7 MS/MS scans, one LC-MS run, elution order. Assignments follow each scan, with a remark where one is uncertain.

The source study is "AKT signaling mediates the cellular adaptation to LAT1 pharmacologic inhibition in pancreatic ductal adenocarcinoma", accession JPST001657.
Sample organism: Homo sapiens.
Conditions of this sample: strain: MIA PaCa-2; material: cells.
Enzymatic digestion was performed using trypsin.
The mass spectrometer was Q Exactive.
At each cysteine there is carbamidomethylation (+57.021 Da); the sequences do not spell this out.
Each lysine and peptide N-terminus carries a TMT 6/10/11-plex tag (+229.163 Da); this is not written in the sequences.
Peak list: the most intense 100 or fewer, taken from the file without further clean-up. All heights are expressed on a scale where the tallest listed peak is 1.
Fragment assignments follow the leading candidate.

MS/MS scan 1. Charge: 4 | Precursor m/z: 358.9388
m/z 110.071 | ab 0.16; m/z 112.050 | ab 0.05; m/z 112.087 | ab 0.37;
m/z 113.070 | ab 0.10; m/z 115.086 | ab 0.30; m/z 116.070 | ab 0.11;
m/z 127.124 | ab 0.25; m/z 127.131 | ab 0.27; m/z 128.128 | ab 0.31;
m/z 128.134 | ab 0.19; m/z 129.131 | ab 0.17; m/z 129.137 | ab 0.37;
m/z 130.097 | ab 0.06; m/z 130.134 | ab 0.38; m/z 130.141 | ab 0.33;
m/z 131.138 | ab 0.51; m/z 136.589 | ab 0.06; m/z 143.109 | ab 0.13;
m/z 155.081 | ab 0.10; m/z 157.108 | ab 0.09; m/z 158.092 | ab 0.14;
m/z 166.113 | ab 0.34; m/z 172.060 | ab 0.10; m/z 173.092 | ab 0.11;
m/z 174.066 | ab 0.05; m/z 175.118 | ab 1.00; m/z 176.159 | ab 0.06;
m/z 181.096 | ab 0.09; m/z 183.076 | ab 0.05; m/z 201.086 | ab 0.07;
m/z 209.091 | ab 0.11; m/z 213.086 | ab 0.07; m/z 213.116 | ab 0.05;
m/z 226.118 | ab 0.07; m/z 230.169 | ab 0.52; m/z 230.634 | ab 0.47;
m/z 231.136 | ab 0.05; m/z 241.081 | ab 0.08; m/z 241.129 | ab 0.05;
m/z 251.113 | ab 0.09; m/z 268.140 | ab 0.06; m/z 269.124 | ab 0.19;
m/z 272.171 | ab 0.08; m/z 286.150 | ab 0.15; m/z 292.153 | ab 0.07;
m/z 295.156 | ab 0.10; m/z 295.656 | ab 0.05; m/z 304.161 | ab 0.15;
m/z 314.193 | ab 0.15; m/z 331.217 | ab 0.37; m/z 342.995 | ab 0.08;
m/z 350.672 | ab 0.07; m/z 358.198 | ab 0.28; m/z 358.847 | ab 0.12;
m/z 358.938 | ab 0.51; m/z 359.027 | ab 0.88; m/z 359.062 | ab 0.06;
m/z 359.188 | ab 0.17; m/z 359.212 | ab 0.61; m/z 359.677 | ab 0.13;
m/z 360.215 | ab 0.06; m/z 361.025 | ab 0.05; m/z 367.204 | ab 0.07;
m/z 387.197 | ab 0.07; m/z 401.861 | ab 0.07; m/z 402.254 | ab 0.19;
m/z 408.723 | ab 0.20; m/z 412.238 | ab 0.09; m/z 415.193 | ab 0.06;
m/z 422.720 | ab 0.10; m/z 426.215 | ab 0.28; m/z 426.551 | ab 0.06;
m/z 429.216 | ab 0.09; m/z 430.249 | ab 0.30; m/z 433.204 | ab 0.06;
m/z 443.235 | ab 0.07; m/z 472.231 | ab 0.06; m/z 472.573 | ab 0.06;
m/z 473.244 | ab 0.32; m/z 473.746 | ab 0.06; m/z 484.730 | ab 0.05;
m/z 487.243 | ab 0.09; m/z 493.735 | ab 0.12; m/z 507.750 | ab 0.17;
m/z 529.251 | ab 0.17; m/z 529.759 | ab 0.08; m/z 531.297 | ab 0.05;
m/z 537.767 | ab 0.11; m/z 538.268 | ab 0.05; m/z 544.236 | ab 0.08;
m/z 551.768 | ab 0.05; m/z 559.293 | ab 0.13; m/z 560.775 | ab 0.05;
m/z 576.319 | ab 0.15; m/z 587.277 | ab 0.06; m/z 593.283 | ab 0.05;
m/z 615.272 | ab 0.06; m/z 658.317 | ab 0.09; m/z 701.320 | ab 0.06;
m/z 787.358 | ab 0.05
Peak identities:
175.118: y1 +R
331.217: y2 +R
166.113: y2(2+)
230.634: y3(2+) +E
295.156: y4(2+) +E
292.153: y6(3+) +RE
537.767: y8(2+) +AE
430.249: b2 +EA
559.293: b3 +E
422.720: b5(2+) +RE
487.243: b6(2+) +E
551.768: b7(2+) +E
157.108: y1-H2O
158.092: y1-NH3
314.193: y2-NH3
443.235: y3-NH3
286.150: y4-H2O(2+)
701.320: y5-NH3
350.672: y5-H2O(2+)
429.216: y6-NH3(2+)
493.735: y7-NH3(2+)
529.251: y8-NH3(2+)
412.238: b2-H2O
402.254: a2
531.297: a3
358.938: parent(4+)
173.092: internal AE-CO
183.076: internal AE-H2O
201.086: internal AE
415.193: internal ERE
544.236: internal EREE
112.087: immonium R-NH3
230.169: cleaved tag
127.124: tag reporter
127.131: tag reporter
128.128: tag reporter
128.134: tag reporter
129.131: tag reporter
129.137: tag reporter
130.134: tag reporter
130.141: tag reporter
131.138: tag reporter
231.136: y3(2+) iso1
295.656: y4(2+) iso1
359.188: parent(4+) iso1
538.268: y8(2+) iso1
Best candidate: EAEREEERR [0.95]

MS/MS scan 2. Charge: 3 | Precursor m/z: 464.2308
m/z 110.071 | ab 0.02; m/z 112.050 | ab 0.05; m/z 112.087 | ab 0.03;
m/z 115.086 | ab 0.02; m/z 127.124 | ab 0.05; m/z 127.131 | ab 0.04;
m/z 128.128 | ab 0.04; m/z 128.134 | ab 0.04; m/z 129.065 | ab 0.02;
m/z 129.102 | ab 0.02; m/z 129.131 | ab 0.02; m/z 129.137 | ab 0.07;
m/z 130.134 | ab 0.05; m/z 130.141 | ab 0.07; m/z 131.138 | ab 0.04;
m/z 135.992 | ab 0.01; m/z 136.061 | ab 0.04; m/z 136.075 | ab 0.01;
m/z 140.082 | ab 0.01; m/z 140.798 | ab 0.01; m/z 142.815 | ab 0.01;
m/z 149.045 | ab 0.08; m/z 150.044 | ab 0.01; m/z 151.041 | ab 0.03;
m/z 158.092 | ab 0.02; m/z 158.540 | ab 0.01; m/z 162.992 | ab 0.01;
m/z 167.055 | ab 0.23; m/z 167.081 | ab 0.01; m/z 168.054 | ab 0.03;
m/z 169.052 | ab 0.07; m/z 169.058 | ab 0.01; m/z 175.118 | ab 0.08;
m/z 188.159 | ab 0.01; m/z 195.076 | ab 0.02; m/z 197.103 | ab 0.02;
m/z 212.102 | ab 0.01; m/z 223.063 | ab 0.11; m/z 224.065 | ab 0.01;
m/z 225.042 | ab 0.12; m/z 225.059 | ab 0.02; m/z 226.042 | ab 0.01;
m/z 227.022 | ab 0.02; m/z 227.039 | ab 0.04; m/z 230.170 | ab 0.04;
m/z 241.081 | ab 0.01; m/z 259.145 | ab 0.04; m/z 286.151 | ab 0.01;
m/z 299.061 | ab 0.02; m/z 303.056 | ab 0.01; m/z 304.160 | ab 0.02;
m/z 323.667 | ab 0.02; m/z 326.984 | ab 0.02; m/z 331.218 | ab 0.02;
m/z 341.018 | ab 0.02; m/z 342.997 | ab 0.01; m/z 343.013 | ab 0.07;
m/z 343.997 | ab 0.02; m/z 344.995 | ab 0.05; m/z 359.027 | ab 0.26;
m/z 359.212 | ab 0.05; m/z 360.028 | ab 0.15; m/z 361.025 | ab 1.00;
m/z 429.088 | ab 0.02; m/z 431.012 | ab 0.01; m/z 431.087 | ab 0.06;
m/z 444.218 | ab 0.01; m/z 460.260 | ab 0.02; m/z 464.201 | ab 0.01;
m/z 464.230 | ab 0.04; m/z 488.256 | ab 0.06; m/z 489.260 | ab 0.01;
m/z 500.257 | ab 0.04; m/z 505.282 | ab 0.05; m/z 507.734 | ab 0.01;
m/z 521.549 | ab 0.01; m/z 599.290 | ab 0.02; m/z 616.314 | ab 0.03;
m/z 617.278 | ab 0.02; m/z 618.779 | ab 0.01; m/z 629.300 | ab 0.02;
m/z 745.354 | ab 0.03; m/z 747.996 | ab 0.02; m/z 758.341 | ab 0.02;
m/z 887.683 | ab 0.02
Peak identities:
175.118: y1 +R
304.160: y2 +E
460.260: y3 +R
259.145: y4(2+) +G
323.667: y5(2+) +E
359.212: b1 +E
488.256: b2 +E
616.314: b3 +Q
745.354: b4 +E
158.092: y1-NH3
286.151: y2-H2O
500.257: y4-NH3
629.300: y5-NH3
758.341: y6-NH3
507.734: y8-H2O(2+)
599.290: b3-NH3
331.218: a1
464.230: parent(3+)
112.087: immonium R-NH3
230.170: cleaved tag
127.124: tag reporter
127.131: tag reporter
128.128: tag reporter
128.134: tag reporter
129.131: tag reporter
129.137: tag reporter
130.134: tag reporter
130.141: tag reporter
131.138: tag reporter
489.260: b2 iso1
Best candidate: EEQEEGRER [0.99]

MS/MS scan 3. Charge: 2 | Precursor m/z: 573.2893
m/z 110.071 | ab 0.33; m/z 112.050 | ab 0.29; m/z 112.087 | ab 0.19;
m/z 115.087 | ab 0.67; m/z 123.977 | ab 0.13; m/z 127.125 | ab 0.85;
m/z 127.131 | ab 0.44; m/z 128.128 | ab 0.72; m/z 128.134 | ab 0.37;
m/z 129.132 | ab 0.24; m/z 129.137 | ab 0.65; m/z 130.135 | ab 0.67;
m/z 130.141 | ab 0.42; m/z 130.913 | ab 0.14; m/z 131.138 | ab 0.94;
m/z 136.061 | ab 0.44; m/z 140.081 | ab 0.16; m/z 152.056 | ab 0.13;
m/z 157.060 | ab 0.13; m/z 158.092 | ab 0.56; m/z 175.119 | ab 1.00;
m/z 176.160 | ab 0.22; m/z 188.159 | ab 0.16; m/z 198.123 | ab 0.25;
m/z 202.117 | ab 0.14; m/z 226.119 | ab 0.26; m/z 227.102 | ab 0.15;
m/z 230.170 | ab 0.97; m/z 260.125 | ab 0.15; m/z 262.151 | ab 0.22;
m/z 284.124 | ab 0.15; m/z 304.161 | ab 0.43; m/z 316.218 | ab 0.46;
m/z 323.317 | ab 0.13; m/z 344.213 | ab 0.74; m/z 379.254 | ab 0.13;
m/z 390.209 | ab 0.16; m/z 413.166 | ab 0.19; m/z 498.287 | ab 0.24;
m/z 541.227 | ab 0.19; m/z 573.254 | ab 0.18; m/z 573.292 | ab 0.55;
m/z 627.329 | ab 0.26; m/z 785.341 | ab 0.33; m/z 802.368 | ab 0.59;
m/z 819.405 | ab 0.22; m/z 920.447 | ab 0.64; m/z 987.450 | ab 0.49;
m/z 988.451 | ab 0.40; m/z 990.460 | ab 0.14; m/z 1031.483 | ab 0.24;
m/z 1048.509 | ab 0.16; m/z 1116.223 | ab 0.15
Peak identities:
175.119: y1 +R
262.151: y2 +S
390.209: y3 +Q
802.368: y7
344.213: b1 +N
498.287: b3 +PG
627.329: b4 +E
158.092: y1-NH3
785.341: y7-NH3
316.218: a1
573.292: parent(2+)
284.124: internal PGE
413.166: internal PGEE
541.227: internal PGEEQ
112.087: immonium R-NH3
230.170: cleaved tag
127.125: tag reporter
127.131: tag reporter
128.128: tag reporter
128.134: tag reporter
129.132: tag reporter
129.137: tag reporter
130.135: tag reporter
130.141: tag reporter
131.138: tag reporter
Best candidate: NPGEEQSR [0.85] or other [0.15]

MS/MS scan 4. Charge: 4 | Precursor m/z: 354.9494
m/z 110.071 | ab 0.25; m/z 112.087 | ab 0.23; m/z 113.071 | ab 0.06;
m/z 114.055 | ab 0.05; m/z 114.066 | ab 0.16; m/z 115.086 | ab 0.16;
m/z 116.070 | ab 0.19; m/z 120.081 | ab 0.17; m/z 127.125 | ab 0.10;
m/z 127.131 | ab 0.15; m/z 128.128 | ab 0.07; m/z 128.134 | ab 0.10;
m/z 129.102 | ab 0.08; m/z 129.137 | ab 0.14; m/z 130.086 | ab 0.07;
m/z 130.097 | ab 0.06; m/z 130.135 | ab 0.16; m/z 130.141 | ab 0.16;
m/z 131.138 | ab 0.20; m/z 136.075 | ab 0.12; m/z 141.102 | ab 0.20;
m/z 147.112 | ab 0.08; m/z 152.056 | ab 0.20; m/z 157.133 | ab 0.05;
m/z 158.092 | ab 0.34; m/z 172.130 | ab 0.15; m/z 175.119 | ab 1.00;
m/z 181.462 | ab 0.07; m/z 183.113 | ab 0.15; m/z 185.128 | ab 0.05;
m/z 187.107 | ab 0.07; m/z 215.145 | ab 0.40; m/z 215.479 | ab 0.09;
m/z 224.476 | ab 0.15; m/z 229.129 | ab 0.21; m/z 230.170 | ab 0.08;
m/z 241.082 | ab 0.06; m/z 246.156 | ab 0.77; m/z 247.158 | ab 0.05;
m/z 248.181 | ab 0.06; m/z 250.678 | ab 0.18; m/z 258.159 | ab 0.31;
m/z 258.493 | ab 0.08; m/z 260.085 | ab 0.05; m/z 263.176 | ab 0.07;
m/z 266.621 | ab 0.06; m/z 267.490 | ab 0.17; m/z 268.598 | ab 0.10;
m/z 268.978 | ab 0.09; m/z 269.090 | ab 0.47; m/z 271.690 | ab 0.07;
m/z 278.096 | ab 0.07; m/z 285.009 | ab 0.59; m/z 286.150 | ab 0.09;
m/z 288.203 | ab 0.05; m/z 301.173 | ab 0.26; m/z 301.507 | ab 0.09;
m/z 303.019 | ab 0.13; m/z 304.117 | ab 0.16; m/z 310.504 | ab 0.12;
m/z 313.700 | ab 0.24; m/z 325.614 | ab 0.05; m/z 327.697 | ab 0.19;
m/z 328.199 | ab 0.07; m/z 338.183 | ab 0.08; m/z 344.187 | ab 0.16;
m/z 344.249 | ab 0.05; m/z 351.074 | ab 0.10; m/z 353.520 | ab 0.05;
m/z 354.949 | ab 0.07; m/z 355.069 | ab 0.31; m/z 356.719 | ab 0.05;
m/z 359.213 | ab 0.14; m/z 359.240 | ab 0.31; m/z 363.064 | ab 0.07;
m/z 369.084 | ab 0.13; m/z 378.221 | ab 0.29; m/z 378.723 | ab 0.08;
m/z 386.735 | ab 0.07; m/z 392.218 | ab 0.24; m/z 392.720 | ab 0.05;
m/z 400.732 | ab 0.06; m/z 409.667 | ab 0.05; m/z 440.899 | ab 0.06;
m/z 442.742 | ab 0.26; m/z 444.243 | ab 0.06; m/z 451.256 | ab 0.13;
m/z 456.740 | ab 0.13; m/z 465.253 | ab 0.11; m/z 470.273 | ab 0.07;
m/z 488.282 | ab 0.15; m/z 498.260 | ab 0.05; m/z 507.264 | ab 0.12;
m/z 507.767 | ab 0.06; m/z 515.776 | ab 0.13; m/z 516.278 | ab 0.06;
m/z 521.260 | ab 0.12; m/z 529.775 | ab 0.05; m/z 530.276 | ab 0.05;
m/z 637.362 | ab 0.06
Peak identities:
175.119: y1 +R
246.156: y2 +A
359.240: y3 +L
488.282: y4 +E
271.690: b2(2+) +RR
181.462: b2(3+)
224.476: b3(3+) +E
400.732: b4(2+) +E
267.490: b4(3+)
465.253: b5(2+) +E
310.504: b5(3+)
529.775: b6(2+) +E
158.092: y1-NH3
229.129: y2-NH3
470.273: y4-H2O
263.176: b2-NH3(2+)
327.697: b3-NH3(2+)
392.218: b4-NH3(2+)
456.740: b5-NH3(2+)
521.260: b6-NH3(2+)
354.949: parent(4+)
112.087: immonium R-NH3
230.170: cleaved tag
127.125: tag reporter
127.131: tag reporter
128.128: tag reporter
128.134: tag reporter
129.137: tag reporter
130.135: tag reporter
130.141: tag reporter
131.138: tag reporter
247.158: y2 iso1
328.199: b3-NH3(2+) iso1
392.720: b4-NH3(2+) iso1
530.276: b6(2+) iso1
Best candidate: RREEEELAR [0.90]

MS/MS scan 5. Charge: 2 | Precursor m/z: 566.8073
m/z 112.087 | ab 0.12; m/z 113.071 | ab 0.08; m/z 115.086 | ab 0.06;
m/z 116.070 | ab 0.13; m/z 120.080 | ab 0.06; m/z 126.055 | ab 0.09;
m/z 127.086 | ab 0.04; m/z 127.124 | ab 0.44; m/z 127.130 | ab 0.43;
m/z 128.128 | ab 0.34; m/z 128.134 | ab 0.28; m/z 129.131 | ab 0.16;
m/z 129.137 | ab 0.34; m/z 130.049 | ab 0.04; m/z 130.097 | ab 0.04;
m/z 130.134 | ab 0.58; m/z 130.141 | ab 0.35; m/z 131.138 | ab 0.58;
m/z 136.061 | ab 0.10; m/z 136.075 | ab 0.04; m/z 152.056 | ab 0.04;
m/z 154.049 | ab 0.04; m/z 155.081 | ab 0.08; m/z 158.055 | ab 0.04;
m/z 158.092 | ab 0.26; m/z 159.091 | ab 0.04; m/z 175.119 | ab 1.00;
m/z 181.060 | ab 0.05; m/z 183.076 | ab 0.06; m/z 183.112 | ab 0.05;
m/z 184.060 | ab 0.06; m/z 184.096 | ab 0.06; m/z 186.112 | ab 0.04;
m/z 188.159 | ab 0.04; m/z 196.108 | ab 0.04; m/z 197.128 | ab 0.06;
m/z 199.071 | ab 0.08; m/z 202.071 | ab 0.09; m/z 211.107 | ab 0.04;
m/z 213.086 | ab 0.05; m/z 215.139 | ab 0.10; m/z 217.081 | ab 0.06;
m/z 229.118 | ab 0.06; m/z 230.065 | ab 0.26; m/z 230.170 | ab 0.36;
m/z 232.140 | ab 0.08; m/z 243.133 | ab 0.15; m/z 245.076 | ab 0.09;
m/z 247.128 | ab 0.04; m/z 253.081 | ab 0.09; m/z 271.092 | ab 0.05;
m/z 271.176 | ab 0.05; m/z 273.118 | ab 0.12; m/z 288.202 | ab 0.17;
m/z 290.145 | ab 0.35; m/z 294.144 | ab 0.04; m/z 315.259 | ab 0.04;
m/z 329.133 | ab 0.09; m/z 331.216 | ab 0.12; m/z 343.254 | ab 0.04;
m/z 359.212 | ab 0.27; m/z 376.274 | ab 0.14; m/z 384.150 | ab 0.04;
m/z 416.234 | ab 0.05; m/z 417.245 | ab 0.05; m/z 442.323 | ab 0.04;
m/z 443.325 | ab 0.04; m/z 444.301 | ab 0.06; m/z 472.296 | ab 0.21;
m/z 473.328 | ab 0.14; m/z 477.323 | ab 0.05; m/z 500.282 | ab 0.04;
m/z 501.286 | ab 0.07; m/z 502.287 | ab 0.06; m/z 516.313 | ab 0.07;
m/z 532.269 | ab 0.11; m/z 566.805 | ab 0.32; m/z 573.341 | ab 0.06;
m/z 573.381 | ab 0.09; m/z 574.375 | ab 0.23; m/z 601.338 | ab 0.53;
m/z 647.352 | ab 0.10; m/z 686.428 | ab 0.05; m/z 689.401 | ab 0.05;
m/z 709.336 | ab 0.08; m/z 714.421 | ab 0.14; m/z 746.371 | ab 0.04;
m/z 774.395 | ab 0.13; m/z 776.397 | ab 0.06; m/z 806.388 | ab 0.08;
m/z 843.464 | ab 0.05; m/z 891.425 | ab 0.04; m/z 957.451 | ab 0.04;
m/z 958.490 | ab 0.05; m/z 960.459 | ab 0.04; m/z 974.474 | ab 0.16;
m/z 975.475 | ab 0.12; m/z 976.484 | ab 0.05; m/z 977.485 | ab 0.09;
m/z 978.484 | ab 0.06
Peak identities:
175.119: y1 +R
290.145: y2 +D
532.269: y4 +LE
774.395: y6 +LE
359.212: b1 +E
472.296: b2 +L
601.338: b3 +E
714.421: b4 +L
843.464: b5 +E
958.490: b6 +D
158.092: y1-NH3
273.118: y2-NH3
331.216: a1
444.301: a2
573.341: a3
686.428: a4
566.805: parent(2+)
112.087: immonium R-NH3
230.170: cleaved tag
127.124: tag reporter
127.130: tag reporter
128.128: tag reporter
128.134: tag reporter
129.131: tag reporter
129.137: tag reporter
130.134: tag reporter
130.141: tag reporter
131.138: tag reporter
Best candidate: ELELEDR [0.80] or other [0.20]

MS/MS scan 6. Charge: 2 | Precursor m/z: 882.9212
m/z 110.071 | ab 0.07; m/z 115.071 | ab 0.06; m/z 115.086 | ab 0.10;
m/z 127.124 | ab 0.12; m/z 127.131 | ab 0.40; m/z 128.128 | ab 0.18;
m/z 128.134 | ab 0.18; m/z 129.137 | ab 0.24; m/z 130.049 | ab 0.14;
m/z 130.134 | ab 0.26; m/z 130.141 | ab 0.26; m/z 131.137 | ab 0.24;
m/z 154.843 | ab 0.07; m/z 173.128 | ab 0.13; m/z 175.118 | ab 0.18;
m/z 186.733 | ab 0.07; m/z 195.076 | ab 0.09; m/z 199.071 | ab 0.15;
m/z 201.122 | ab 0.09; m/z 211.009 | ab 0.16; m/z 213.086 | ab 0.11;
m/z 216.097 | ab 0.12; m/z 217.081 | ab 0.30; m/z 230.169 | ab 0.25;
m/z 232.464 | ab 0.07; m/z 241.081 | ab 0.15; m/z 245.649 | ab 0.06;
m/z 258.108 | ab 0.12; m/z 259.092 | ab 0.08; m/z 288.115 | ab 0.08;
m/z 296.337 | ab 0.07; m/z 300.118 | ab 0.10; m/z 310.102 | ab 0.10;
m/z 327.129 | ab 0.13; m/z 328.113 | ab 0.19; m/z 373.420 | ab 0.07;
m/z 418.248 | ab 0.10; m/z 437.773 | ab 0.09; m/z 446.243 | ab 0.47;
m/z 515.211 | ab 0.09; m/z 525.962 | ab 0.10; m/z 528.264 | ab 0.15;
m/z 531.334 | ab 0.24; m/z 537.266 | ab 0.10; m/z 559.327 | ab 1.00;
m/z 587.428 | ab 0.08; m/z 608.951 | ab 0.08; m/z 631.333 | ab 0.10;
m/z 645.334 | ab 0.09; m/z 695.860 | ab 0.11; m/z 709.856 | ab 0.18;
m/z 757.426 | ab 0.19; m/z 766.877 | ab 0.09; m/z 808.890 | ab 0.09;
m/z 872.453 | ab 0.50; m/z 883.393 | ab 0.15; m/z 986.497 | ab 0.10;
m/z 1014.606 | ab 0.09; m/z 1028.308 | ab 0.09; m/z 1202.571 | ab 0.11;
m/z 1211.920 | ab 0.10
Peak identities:
446.243: b2 +SE
559.327: b3 +L
757.426: b5 +PT
872.453: b6 +D
986.497: b7 +N
1202.571: b9 +SE
216.097: y2-H2O
217.081: y2-NH3
418.248: a2
531.334: a3
173.128: internal TV-CO
201.122: internal TV
515.211: internal PTDNS
230.169: cleaved tag
127.124: tag reporter
127.131: tag reporter
128.128: tag reporter
128.134: tag reporter
129.137: tag reporter
130.134: tag reporter
130.141: tag reporter
131.137: tag reporter
Best candidate: SELPTDNSETVENT [0.80] or other [0.20]

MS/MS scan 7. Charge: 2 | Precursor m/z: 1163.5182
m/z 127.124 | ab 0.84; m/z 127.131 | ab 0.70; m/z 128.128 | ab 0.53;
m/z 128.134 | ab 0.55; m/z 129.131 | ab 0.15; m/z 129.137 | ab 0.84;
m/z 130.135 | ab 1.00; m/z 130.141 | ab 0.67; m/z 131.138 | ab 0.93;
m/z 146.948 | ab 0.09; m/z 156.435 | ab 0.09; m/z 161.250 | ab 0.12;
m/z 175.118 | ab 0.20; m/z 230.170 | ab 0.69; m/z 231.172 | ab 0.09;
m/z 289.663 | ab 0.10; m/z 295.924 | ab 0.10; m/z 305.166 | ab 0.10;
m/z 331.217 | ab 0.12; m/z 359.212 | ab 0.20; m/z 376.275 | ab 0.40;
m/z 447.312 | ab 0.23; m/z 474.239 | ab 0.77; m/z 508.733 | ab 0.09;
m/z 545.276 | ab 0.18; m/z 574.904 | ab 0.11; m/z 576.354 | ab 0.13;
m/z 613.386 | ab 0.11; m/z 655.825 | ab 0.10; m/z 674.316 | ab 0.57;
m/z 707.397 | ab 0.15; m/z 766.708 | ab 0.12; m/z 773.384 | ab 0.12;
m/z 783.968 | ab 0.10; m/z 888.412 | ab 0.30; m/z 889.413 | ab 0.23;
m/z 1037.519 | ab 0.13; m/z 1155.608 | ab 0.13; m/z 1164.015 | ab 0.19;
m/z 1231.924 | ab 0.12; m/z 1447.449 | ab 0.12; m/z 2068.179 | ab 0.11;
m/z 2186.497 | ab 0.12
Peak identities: none
Best candidate: no confident match